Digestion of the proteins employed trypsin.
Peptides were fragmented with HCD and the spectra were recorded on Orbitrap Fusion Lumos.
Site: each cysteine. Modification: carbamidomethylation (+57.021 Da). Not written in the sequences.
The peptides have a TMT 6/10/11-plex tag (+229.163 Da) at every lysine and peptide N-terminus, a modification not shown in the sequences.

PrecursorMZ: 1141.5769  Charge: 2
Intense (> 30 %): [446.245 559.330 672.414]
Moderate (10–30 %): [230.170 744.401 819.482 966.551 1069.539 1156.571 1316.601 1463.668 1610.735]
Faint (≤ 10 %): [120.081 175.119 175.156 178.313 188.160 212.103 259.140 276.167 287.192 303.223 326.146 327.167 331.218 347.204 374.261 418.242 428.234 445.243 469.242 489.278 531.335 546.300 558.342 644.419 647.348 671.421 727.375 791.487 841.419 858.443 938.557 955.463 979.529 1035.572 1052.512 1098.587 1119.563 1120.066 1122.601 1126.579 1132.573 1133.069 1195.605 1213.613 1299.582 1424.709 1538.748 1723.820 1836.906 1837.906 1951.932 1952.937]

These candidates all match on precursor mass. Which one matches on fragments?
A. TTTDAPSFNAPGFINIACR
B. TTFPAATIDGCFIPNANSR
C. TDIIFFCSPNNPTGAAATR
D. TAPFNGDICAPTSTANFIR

It is C, TDIIFFCSPNNPTGAAATR. Matched ions (b and y): 3 for A, 3 for B, 27 for C and 3 for D.

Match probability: 99%
Fragment matches:
120.08	imm F
175.12	y1
212.10	int(PN)
230.17	intact tag
259.14	y2-NH3
276.17	y2
303.22	a1
326.15	int(PNN)
327.17	int(PTGA)
331.22	b1
347.20	y3
418.24	y4
428.23	b2-H2O
446.25	b2
469.24	int(PTGAAA)
489.28	y5
531.34	a3
546.30	y6
559.33	b3
644.42	a4
647.35	y7
672.41	b4
727.38	y8-NH3
744.40	y8
791.49	a5
819.48	b5
841.42	y9-NH3
858.44	y9
938.56	a6
955.46	y10-NH3
966.55	b6
1052.51	y11-NH3
1069.54	y11
1098.59	a7
1126.58	b7
1132.57	p-H2O^2+
1133.07	p-NH3^2+
1156.57	y12
1195.61	b8-H2O
1213.61	b8
1299.58	y13-NH3
1316.60	y13
1424.71	b10
1463.67	y14
1538.75	b11
1610.74	y15
1723.82	y16
1836.91	y17
1837.91	y17 13C
1951.93	y18
1952.94	y18 13C